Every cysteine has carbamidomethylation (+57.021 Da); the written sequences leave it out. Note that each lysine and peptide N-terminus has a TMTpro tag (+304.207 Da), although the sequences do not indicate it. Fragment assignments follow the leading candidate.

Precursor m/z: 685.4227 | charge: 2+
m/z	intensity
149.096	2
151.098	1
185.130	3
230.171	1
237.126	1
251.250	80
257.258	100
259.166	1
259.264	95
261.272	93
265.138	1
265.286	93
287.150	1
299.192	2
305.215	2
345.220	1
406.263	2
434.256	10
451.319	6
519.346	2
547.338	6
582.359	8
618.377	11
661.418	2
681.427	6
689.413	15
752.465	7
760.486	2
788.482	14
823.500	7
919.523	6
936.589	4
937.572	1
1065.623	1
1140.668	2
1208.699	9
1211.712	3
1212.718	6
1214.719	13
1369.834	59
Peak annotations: 305.215 is whole tag, 406.263 is a1, 434.256 is b1, 451.319 is y1, 519.346 is a2, 547.338 is b2, 582.359 is y2, 618.377 is b3, 661.418 is a4, 681.427 is y3, 689.413 is b4, 752.465 is y4, 760.486 is a5, 788.482 is b5, 823.500 is y5, 919.523 is b6, 936.589 is y6, 1369.834 is precursor
Best hit: EIAAVMK
Chance of being right: 0.99
Mods: only the fixed ones
Chemical formula: C49[13C]14H110N10[15N]4O16S
Calculated mass: 1368.8296 Da
Precursor mass error: +0.9 ppm
Bond coverage: 6 of 6
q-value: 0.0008
Stretches of unproven order: none

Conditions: Species of origin: Cricetulus griseus. Recorded for this sample: run type: fraction series; strain: CHO-K1 GS; material: cells; extract: tryptic peptides, high pH reversed-phase fraction; fraction: fraction 3. The protein sample was treated with trypsin for digestion. MS used: timsTOF Pro.